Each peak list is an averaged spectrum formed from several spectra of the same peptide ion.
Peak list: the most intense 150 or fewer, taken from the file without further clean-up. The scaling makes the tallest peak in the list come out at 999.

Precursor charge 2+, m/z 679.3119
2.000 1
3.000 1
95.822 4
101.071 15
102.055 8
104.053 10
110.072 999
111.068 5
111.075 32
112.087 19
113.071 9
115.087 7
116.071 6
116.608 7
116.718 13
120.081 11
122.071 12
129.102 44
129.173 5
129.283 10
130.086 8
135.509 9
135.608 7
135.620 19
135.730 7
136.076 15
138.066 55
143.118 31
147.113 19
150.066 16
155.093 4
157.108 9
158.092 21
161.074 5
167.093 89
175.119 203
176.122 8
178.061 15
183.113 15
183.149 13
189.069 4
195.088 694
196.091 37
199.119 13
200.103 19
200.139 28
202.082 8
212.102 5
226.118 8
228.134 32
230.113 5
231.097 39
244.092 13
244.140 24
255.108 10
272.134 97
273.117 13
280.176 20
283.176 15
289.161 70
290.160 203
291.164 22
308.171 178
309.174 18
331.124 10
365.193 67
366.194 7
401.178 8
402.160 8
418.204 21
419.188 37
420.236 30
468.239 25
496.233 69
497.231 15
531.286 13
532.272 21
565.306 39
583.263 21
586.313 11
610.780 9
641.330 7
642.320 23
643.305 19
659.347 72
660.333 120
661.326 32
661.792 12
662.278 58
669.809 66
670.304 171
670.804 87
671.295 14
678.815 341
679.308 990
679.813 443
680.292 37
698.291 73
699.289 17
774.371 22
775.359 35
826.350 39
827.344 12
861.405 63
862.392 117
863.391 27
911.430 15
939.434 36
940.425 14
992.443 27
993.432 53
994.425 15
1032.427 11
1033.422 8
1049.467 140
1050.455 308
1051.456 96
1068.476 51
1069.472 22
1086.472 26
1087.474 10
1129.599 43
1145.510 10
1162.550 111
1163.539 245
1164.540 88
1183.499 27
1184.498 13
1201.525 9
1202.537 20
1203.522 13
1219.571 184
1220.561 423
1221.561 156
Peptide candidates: {"HGLGMSDQIEN(+0.98)R": "very high"}
PTMs: deamidation on N11
Elemental formula: C54H88N18O21S
Bond coverage: 11 of 11
Protein's organism: Escherichia coli
Residues whose order the peaks leave open: none
Fragment assignments:
m/z 101.071: imm. Q
m/z 102.055: imm. E
m/z 104.053: imm. M
m/z 110.072: imm. H
m/z 111.075: imm. H isotope
m/z 112.087: imm. R-17
m/z 157.108: y1-18
m/z 158.092: y1-17
m/z 161.074: internal GM-28
m/z 167.093: a2
m/z 175.119: y1
m/z 176.122: y1 isotope
m/z 189.069: internal GM
m/z 195.088: b2
m/z 196.091: b2 isotope
m/z 228.134: internal GLG
m/z 244.092: internal DQ
m/z 272.134: y2-18
m/z 273.117: y2-17
m/z 280.176: a3
m/z 290.160: b3-18
m/z 291.164: b3-18 isotope
m/z 308.171: b3
m/z 309.174: b3 isotope
m/z 331.124: internal SDQ
m/z 365.193: b4
m/z 366.194: b4 isotope
m/z 401.178: y3-18
m/z 402.160: y3-17
m/z 419.188: y3
m/z 468.239: a5
m/z 496.233: b5
m/z 497.231: b5 isotope
m/z 532.272: y4
m/z 583.263: b6
m/z 610.780: y11^2
m/z 642.320: y5-18
m/z 643.305: y5-17
m/z 660.333: y5
m/z 661.326: y5 isotope
m/z 670.304: precursor-18^2
m/z 670.804: precursor-18^2 isotope
m/z 671.295: precursor-18^2 2nd isotope
m/z 679.308: precursor^2
m/z 679.813: precursor^2 isotope
m/z 698.291: b7
m/z 699.289: b7 isotope
m/z 775.359: y6
m/z 826.350: b8
m/z 827.344: b8 isotope
m/z 862.392: y7
m/z 863.391: y7 isotope
m/z 911.430: a9
m/z 939.434: b9
m/z 940.425: b9 isotope
m/z 993.432: y8
m/z 994.425: y8 isotope
m/z 1050.455: y9
m/z 1051.456: y9 isotope
m/z 1068.476: b10
m/z 1069.472: b10 isotope
m/z 1163.539: y10
m/z 1164.540: y10 isotope
m/z 1183.499: b11
m/z 1184.498: b11 isotope
m/z 1202.537: y11-18
m/z 1203.522: y11-17
m/z 1220.561: y11
m/z 1221.561: y11 isotope

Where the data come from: The sample under study is from Escherichia coli. Peptide fragmentation: HCD.